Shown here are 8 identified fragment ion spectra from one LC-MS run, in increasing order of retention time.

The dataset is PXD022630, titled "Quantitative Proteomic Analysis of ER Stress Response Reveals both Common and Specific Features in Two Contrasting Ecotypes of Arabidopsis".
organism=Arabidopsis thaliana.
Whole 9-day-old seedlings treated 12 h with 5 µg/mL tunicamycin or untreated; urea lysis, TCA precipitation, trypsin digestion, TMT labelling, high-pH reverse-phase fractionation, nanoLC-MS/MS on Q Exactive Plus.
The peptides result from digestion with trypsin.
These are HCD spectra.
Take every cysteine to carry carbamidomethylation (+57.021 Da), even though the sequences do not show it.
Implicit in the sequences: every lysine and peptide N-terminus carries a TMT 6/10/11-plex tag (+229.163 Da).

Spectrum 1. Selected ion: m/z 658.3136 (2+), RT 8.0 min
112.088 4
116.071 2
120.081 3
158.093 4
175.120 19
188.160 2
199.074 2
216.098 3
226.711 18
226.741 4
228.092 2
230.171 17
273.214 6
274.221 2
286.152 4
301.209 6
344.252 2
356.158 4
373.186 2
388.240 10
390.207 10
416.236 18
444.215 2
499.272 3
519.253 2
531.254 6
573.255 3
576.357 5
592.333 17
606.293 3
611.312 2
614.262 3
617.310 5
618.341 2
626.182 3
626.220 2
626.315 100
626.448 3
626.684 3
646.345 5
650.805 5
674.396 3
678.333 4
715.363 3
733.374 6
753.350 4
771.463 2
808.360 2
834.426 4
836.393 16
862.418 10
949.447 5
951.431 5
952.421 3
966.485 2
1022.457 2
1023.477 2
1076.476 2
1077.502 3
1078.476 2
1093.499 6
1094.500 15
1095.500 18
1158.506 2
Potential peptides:
  ADM[Oxidation]FSESQR | 90%
Chemical formula: C51[13C]4H87N14[15N]O20S; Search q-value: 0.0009
Identified fragments: 626.315: parent-CH4SO++; 175.120: y(1); 416.236: b(2); 230.171: cleaved tag; 836.393: y(7)-CH4SO; 388.240: a(2); 862.418: b(6)-CH4SO; 390.207: y(3); 301.209: b(1); 733.374: b(5)-CH4SO; 273.214: a(1); 951.431: y(8)-CH4SO; 646.345: b(4)-CH4SO; 949.447: b(7)-CH4SO; 158.093: y(1)-NH3; 753.350: y(6); 112.088: immonium R-NH3; 286.152: y(2)-NH3; 120.081: immonium F; 1077.502: b(8)-CH4SO; 952.421: y(8)-CH4SO M+1; 606.293: y(5); 499.272: b(3)-CH4SO; 519.253: y(4); 373.186: y(3)-NH3; 274.221: a(1) M+1

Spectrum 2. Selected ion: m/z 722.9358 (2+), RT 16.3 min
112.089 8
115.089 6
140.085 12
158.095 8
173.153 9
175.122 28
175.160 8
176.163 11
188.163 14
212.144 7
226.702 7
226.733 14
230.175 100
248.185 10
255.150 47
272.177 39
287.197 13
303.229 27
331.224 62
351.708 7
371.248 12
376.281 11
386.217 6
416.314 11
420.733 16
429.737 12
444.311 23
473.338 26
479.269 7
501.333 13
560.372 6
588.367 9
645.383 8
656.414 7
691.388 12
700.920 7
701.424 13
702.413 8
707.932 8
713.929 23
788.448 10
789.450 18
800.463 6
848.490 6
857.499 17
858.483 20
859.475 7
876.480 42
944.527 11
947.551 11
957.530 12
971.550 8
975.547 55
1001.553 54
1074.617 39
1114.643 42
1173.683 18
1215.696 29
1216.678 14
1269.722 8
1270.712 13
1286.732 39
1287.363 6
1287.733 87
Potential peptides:
  TLGSGGSSVVVPR | 99%
Chemical formula: C59[13C]4H110N17[15N]O20; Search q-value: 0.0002
Identified fragments: 230.175: cleaved tag; 331.224: b(1); 975.547: b(9); 1001.553: y(11); 255.150: y(2)-NH3; 876.480: b(8); 1114.643: y(12); 272.177: y(2); 1074.617: b(10); 175.122: y(1); 303.229: a(1); 473.338: a(3); 444.311: b(2); 713.929: parent-H2O++; 1173.683: b(11); 789.450: b(7); 857.499: y(9); 501.333: b(3); 957.530: b(9)-H2O; 371.248: y(3); 944.527: y(10); 947.551: a(9); 416.314: a(2); 588.367: b(4); 112.089: immonium R-NH3; 158.095: y(1)-NH3; 702.413: b(6); 645.383: b(5); 656.414: y(6); 848.490: a(8); 560.372: a(4)

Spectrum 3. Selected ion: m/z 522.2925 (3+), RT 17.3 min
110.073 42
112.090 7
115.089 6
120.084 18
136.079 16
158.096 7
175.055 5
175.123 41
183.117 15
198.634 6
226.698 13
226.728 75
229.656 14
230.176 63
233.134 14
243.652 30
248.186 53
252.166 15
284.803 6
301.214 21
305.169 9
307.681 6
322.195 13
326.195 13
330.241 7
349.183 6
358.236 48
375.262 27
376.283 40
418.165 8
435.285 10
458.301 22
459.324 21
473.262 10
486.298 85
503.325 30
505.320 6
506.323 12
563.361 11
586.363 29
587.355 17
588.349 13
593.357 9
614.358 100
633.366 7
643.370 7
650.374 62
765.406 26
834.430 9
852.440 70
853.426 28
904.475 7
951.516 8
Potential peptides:
  AGQQVSDGSALFR | 99%
Chemical formula: C64[13C]4H110N19[15N]O22; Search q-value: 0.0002
Identified fragments: 614.358: b(4); 486.298: b(3); 852.440: y(8); 230.176: cleaved tag; 650.374: y(6); 358.236: b(2); 175.123: y(1); 586.363: a(4); 765.406: y(7); 458.301: a(3); 301.214: b(1); 120.084: immonium F; 322.195: y(2); 506.323: y(4); 435.285: y(3); 834.430: y(8)-H2O; 305.169: y(2)-NH3; 593.357: y(5); 951.516: y(9); 112.090: immonium R-NH3; 330.241: a(2); 158.096: y(1)-NH3

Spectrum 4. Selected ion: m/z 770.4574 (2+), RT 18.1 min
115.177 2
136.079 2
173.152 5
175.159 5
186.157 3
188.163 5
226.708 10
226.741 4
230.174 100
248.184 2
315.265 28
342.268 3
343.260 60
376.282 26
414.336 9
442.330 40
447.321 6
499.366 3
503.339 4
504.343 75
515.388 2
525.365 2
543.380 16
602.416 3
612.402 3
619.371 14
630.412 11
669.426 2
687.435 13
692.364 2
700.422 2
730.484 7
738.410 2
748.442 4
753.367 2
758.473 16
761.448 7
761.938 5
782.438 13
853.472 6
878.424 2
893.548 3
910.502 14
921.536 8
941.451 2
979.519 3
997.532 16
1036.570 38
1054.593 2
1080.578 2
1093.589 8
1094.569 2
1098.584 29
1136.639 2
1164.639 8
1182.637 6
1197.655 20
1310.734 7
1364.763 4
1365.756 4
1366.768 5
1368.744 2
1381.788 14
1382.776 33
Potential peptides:
  LVTSGAYDGAK | 99%
Chemical formula: C63[13C]8H116N14[15N]2O21; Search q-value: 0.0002
Identified fragments: 230.174: cleaved tag; 504.343: y(3); 343.260: b(1); 442.330: b(2); 1036.570: b(8); 1098.584: y(9); 315.265: a(1); 376.282: y(1); 1197.655: y(10); 543.380: b(3); 997.532: y(8); 758.473: b(6); 619.371: y(4); 910.502: y(7); 782.438: y(5); 687.435: b(5); 630.412: b(4); 414.336: a(2); 1164.639: b(10); 1093.589: b(9); 921.536: b(7); 761.448: parent-H2O++; 730.484: a(6); 447.321: y(2); 853.472: y(6); 761.938: parent-NH3++; 612.402: b(4)-H2O; 602.416: a(4); 893.548: a(7); 979.519: y(8)-H2O; 1136.639: a(10); 1080.578: y(9)-H2O; 515.388: a(3); 136.079: immonium Y; 669.426: b(5)-H2O; 525.365: b(3)-H2O

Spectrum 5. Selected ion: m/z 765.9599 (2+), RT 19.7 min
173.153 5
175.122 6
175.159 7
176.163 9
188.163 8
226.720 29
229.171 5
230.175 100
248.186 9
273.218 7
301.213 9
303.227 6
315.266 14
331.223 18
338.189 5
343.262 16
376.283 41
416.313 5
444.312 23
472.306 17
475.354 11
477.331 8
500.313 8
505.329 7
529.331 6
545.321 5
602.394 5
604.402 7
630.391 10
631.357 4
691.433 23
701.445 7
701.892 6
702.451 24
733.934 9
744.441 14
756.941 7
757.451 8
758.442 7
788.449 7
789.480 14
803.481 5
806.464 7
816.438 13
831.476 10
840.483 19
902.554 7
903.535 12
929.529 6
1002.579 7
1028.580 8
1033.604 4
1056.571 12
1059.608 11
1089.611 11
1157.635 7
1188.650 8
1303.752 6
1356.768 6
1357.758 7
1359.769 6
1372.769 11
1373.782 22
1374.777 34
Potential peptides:
  IEGPVDSEVK | 99%
Chemical formula: C62[13C]8H117N13[15N]2O22; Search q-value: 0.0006
Identified fragments: 230.175: cleaved tag; 376.283: y(1); 444.312: a(2); 691.433: y(4); 840.483: b(6); 472.306: b(2); 343.262: b(1); 315.266: a(1); 1056.571: b(8); 1059.608: y(8); 475.354: y(2); 1188.650: y(9); 757.451: parent-NH3++; 1028.580: a(8); 604.402: y(3); 806.464: y(5); 788.449: y(5)-H2O; 1002.579: y(7); 529.331: b(3)

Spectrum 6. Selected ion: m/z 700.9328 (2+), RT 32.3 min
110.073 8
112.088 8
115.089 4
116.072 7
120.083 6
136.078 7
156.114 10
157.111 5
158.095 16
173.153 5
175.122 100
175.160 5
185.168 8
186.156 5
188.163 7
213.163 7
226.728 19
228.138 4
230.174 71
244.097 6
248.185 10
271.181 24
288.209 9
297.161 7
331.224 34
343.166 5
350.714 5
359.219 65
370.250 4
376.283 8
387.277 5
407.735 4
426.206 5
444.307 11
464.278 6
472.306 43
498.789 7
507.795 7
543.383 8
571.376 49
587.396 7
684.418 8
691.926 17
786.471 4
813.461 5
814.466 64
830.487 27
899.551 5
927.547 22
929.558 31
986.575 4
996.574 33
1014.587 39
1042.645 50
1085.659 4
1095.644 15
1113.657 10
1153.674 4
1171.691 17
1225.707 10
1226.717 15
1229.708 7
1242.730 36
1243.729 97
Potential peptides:
  ELVENLSVLR | 99%
Chemical formula: C59[13C]4H110N15[15N]O19; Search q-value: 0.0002
Identified fragments: 175.122: y(1); 230.174: cleaved tag; 359.219: b(1); 814.466: b(5); 1042.645: y(9); 571.376: b(3); 472.306: b(2); 1014.587: b(7); 331.224: a(1); 996.574: b(7)-H2O; 929.558: y(8); 830.487: y(7); 271.181: y(2)-NH3; 927.547: b(6); 691.926: parent-H2O++; 158.095: y(1)-NH3; 1095.644: b(8)-H2O; 444.307: a(2); 1113.657: b(8); 288.209: y(2); 112.088: immonium R-NH3; 185.168: internal-LV-CO; 543.383: a(3); 684.418: y(6)-NH3; 213.163: internal-LV; 587.396: y(5); 244.097: internal-EN; 387.277: y(3); 899.551: a(6); 157.111: y(1)-H2O; 813.461: y(7)-NH3; 343.166: internal-VEN; 786.471: a(5); 1085.659: a(8); 370.250: y(3)-NH3; 228.138: internal-NL

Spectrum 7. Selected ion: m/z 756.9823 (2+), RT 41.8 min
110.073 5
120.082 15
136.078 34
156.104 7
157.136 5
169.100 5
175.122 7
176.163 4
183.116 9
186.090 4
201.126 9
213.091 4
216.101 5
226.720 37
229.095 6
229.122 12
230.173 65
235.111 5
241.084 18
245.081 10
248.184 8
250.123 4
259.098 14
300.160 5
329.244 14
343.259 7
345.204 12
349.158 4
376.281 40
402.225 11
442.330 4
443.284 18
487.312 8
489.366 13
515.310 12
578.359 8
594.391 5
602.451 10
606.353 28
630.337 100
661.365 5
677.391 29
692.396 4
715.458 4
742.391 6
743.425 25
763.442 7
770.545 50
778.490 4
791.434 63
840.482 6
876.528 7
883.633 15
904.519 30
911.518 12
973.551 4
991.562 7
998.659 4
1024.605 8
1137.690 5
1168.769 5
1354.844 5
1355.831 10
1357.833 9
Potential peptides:
  DGIDIPALLK | 99%
Chemical formula: C64[13C]8H123N13[15N]2O19; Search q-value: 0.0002
Identified fragments: 630.337: b(4); 230.173: cleaved tag; 770.545: y(5); 376.281: y(1); 743.425: b(5); 883.633: y(6); 489.366: y(2); 515.310: b(3); 345.204: b(1); 911.518: b(7); 402.225: b(2); 602.451: y(3); 1024.605: b(8); 487.312: a(3); 840.482: b(6); 1137.690: b(9); 1168.769: y(9); 998.659: y(7)

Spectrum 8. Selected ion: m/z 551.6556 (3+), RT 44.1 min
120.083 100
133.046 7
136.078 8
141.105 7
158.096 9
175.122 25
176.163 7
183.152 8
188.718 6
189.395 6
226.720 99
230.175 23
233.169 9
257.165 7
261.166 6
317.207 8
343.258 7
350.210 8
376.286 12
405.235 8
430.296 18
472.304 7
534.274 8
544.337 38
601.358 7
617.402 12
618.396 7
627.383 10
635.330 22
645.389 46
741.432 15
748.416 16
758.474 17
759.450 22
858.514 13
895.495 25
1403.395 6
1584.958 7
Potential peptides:
  SINTLFLTEMVR | 99%
Chemical formula: C71[13C]4H126N17[15N]O21S; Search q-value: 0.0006
Identified fragments: 120.083: immonium F; 645.389: b(4); 544.337: b(3); 895.495: y(7); 175.122: y(1); 230.175: cleaved tag; 635.330: y(5); 430.296: b(2); 758.474: b(5); 748.416: y(6); 617.402: a(4); 627.383: b(4)-H2O; 233.169: internal-LF-CO; 158.096: y(1)-NH3; 317.207: b(1); 405.235: y(3); 257.165: y(2)-NH3; 618.396: a(4) M+1; 261.166: internal-LF